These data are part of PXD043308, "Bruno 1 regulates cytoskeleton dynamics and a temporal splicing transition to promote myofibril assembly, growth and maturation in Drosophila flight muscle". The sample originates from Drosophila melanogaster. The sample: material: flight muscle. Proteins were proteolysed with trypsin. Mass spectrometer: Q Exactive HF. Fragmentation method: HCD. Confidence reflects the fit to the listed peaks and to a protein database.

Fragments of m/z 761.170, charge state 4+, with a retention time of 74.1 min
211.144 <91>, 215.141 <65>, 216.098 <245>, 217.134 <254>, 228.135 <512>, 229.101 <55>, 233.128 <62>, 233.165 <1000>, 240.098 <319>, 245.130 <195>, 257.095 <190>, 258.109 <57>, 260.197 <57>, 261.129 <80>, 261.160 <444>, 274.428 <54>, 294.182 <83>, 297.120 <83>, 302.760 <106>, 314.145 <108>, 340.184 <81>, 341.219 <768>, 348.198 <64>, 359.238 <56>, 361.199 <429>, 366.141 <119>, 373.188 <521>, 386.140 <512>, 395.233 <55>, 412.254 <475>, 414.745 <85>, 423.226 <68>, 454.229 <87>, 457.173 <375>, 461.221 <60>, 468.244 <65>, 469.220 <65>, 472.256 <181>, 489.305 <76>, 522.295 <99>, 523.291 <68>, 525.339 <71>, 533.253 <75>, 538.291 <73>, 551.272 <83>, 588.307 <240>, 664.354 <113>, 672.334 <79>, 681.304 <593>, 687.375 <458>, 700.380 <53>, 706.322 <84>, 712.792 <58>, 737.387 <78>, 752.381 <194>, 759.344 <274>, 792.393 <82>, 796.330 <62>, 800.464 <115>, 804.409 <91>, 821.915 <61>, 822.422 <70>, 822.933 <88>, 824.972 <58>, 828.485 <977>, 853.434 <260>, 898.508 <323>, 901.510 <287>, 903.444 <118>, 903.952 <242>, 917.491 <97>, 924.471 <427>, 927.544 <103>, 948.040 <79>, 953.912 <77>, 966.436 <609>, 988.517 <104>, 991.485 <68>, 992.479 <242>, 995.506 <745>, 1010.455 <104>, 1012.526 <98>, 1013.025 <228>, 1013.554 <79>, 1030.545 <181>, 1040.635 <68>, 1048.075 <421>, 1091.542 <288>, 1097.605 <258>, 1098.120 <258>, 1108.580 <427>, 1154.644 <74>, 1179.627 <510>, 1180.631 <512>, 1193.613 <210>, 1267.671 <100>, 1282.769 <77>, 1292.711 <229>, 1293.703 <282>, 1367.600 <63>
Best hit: FLSQPFQVAEVFTGHAGK[+57.0215]LVPLEQTIK (65%) or FLSQPFQVAEVFTGH[+57.0215]AGKLVPLEQTIK (5%)
The peaks do not settle the modification site.
Peaks accounted for (first sequence):
233.165  a2
260.197  y2
261.160  b2
348.198  b3
414.745  y7 2+
489.305  y4
824.972  y15 2+
828.485  y7
898.508  y16 2+
927.544  y8
948.040  y17 2+
1040.635  y9
1048.075  y19 2+
1097.605  y20 2+
1282.769  y11